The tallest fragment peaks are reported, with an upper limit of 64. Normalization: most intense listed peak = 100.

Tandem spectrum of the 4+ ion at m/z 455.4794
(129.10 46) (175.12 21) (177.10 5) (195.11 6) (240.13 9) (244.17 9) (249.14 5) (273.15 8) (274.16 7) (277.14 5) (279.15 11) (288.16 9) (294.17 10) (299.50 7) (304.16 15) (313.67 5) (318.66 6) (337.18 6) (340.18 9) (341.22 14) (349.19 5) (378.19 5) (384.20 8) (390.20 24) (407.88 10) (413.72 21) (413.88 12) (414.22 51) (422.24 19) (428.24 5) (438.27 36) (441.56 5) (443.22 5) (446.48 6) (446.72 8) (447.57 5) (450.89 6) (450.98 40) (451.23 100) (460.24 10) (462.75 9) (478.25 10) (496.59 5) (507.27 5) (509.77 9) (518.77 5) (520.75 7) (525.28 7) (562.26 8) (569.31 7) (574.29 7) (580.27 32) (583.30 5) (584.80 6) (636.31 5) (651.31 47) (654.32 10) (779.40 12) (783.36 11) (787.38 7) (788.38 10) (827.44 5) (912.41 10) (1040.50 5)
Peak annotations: 175.12 is y_1; 240.13 is b_2; 304.16 is y_2; 318.66 is b_5-H2O++; 390.20 is y_6++; 413.88 is b_10+++; 450.98 is prec-H2O++++; 451.23 is y_3; 507.27 is b_4-H2O; 509.77 is y_8-H2O++; 518.77 is y_8++; 520.75 is b_8++; 525.28 is b_4; 562.26 is y_4-H2O; 574.29 is y_9-H2O++; 580.27 is y_4; 583.30 is y_9++; 584.80 is b_9++; 636.31 is b_5-H2O; 651.31 is y_5; 654.32 is b_5; 779.40 is y_6; 783.36 is b_6; 912.41 is b_7; 1040.50 is b_8
Peptide call: (-17.03)-QKREEEEKKAEFER
ID confidence: very high
Molecular formula: C77H123N23O28
Mass error: -1.3 ppm
Bond coverage: 11 of 13
Taxon: Homo sapiens
Order not fixed by the main ion series: Q1-K2, R3-E4

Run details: Material from Homo sapiens was analysed. Recorded for this sample: strain: HEK293T; material: cells; treatment: control immunoprecipitation. The proteins underwent trypsin digestion. Fragmented by HCD.